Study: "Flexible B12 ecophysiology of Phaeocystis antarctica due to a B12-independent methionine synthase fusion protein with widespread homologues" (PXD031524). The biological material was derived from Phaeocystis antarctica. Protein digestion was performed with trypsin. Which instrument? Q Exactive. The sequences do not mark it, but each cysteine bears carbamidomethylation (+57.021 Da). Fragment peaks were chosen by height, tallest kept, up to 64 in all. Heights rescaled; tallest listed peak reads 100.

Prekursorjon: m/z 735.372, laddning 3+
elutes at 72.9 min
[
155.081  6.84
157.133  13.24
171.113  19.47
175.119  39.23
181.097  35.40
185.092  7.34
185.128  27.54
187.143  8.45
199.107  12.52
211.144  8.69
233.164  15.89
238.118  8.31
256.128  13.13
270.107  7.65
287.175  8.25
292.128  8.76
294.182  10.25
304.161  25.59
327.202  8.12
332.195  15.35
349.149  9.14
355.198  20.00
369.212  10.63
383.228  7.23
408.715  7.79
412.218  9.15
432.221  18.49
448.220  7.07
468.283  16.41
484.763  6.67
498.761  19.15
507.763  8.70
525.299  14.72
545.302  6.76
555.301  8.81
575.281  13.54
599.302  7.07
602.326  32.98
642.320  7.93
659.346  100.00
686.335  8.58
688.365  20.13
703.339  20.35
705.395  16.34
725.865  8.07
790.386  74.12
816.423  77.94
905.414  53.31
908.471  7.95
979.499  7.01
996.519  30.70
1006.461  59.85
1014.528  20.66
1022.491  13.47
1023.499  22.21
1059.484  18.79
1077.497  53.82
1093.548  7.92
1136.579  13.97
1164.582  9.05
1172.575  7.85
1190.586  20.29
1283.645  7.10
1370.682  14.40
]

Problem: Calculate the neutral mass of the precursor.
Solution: Applying (m/z − 1.00728) × 3 yields 2203.094 Da.

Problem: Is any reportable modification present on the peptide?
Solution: No, none.

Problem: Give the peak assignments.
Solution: {"157.133": "LA-CO internal", "171.113": "AV internal", "175.119": "y1", "181.097": "PT-H2O internal", "185.092": "PS internal", "185.128": "LA internal", "199.107": "PT internal", "211.144": "b2", "238.118": "PSA-H2O internal", "256.128": "PSA internal", "292.128": "YQ internal", "304.161": "y2", "349.149": "GYQ internal", "355.198": "PSAV internal", "369.212": "b4", "383.228": "PTLA internal", "412.218": "PSAVG internal", "432.221": "y3", "448.220": "VGYQ internal", "468.283": "b5", "525.299": "b6", "545.302": "y4", "575.281": "PSAVGY internal", "599.302": "PTLATD internal", "602.326": "y5", "642.320": "y6-NH3", "659.346": "y6", "686.335": "y13-NH3^2", "688.365": "b7", "790.386": "y7", "816.423": "b8", "905.414": "y8", "996.519": "b10-H2O", "1006.461": "y9", "1014.528": "b10", "1059.484": "y10-H2O", "1077.497": "y10", "1172.575": "y11-H2O", "1190.586": "y11", "1370.682": "y13-H2O"}

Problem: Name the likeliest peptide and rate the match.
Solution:
1. IPSAVGYQPTLATDMGGLQER - confident, 99%

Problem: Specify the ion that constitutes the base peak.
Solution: That's y6 at m/z 659.346, in other words the last 6 residues (GGLQER), charge 1+.

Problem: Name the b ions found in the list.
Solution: b2, b4, b5, b6, b7, b8 and b10.

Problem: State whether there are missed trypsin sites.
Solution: None present.